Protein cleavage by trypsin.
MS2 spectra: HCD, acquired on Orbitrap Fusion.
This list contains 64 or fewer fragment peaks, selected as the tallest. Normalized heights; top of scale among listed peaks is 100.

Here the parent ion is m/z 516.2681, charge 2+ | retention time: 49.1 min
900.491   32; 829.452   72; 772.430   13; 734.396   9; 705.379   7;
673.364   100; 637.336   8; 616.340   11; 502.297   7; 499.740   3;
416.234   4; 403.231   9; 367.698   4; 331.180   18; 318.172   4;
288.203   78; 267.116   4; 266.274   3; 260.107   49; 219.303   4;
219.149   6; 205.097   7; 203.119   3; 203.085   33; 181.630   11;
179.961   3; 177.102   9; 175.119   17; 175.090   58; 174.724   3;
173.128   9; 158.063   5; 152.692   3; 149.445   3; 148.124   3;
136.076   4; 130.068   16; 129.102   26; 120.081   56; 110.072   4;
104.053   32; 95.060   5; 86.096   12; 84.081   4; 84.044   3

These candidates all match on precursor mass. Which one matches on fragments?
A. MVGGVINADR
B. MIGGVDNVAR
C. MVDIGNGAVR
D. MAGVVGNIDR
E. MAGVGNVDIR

MAGVGNVDIR, labeled E. Ion types: b and y; matched: 2 for A, 3 for B, 2 for C, 8 for D and 11 for E.

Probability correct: 0.99
Annotation: 175.119 [y1], 288.203 [y2], 403.231 [y3], 502.297 [y4], 616.340 [y5], 673.364 [y6], 772.430 [y7], 829.452 [y8], 900.491 [y9], 203.085 [b2], 260.107 [b3], 175.090 [a2], 86.096 [immonium L/I], 104.053 [immonium M]